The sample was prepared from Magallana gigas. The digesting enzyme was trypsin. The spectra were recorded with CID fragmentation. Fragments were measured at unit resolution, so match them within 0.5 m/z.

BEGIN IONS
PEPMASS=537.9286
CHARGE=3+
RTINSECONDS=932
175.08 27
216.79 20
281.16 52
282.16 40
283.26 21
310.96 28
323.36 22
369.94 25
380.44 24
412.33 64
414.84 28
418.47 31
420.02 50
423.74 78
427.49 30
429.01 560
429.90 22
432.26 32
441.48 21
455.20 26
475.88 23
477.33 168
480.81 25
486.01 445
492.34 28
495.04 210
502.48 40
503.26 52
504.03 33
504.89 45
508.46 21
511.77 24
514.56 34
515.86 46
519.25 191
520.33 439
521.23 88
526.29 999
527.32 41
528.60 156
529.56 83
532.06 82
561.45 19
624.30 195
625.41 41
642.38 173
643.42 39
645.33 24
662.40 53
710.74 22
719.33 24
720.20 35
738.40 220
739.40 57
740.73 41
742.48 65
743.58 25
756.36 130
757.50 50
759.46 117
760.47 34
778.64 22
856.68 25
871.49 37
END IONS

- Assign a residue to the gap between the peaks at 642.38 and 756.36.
  Taking the difference yields 113.98, in agreement with asparagine (N), residue mass 114.04.

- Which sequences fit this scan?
  EGSRPDNPPTEKER (very high, 99%)

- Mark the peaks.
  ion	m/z
y1	175.08
y7^2	429.01
y3	432.26
y8^2	486.01
y13^3	495.04
b10^2	526.29
p-H2O^3	532.06
y4	561.45
b6-H2O	624.30
b6-H2O+i	625.41
b6	642.38
b6+i	643.42
y5	662.40
b7-H2O	738.40
b7-H2O+i	739.40
b7	756.36
b7+i	757.50
y6	759.46
y6+i	760.47

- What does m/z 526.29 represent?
  It is b10^2 at m/z 526.29: the first 10 residues (EGSRPDNPPT), charge 2+.

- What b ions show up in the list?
  b6, b7 and b10.

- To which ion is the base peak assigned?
  The peak at m/z 526.29 belongs to b10^2, i.e. the first 10 residues (EGSRPDNPPT), charge 2+.

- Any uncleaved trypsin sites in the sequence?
  Count: 1. Location: after K12.